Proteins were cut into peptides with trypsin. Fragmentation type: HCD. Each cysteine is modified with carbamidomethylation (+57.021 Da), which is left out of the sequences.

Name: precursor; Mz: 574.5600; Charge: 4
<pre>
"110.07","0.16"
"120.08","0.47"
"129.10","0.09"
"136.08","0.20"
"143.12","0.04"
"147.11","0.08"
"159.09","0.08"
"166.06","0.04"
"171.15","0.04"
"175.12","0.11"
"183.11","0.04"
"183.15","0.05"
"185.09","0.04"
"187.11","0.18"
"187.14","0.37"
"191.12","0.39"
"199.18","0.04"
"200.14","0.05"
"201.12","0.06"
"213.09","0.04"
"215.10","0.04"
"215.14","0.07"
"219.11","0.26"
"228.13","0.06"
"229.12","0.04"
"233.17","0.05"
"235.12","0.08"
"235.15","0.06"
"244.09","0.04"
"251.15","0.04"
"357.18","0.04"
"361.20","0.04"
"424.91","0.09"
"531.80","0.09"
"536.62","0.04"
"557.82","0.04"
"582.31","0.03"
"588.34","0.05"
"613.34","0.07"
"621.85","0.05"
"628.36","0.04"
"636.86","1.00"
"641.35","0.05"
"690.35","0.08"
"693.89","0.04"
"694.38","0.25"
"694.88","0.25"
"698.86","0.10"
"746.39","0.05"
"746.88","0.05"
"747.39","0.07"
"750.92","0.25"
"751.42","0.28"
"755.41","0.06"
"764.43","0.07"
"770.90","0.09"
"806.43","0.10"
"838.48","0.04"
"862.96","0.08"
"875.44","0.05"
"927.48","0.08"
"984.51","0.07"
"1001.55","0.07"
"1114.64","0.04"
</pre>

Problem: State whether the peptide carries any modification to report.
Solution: Negative.

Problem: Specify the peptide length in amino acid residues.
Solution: 19 amino acid residues.

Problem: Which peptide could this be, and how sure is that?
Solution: TILNELAPRLPSYHSLEWR 99%

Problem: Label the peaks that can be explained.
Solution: 175.12 is y1, 361.20 is y2, 690.35 is y5, 770.90 is y12²⁺, 806.43 is y13²⁺, 862.96 is y14²⁺, 927.48 is y15²⁺, 984.51 is y16²⁺, 694.38 is y17³⁺, 215.14 is b2, 187.14 is a2, 357.18 is LNE internal, 110.07 is immonium H, 136.08 is immonium Y, 159.09 is immonium W

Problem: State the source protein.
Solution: COMM domain-containing protein 2 (Commd2, Q8BXC6, Mus musculus), residues 112 to 130.

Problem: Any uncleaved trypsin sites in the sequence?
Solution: 1 missed, following R9.

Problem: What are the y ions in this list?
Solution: y1, y2, y5, y12, y13, y14, y15, y16 and y17.

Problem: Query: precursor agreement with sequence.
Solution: Expected m/z 574.5616; deviation -2.7 ppm.